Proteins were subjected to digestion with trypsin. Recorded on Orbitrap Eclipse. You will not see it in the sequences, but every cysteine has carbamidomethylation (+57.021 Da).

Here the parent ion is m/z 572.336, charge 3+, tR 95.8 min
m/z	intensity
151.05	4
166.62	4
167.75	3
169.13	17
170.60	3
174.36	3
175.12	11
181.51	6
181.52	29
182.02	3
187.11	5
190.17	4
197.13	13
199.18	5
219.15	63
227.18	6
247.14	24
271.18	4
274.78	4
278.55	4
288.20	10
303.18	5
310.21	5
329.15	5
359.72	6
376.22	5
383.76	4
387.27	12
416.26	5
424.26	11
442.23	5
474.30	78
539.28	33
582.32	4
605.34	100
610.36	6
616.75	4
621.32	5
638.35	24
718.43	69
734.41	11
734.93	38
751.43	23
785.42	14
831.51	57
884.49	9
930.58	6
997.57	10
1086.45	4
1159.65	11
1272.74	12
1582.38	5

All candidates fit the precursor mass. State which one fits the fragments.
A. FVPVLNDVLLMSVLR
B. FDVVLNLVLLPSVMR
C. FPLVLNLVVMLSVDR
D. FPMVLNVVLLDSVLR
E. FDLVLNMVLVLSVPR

A. For the b and y ions, the match counts are 18 for A, 1 for B, 1 for C, 4 for D and 1 for E.

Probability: 0.99
Explained peaks: 169.13 is int VP-CO | 175.12 is y1+ | 187.11 is int SV | 197.13 is int VP | 199.18 is int LL-CO | 219.15 is a2+ | 227.18 is int LL | 247.14 is b2+ | 271.18 is y2-NH3+ | 288.20 is y2+ | 303.18 is y5++ | 310.21 is int PVL | 329.15 is int NDV | 359.72 is y6++ | 387.27 is y3+ | 416.26 is y7++ | 424.26 is int PVLN | 442.23 is int VLND | 474.30 is y4+ | 539.28 is int PVLND | 605.34 is y5+ | 638.35 is int PVLNDV | 718.43 is y6+ | 734.93 is y13++ | 785.42 is b7+ | 831.51 is y7+ | 884.49 is b8+ | 930.58 is y8+ | 997.57 is b9+ | 1159.65 is y10+ | 1272.74 is y11+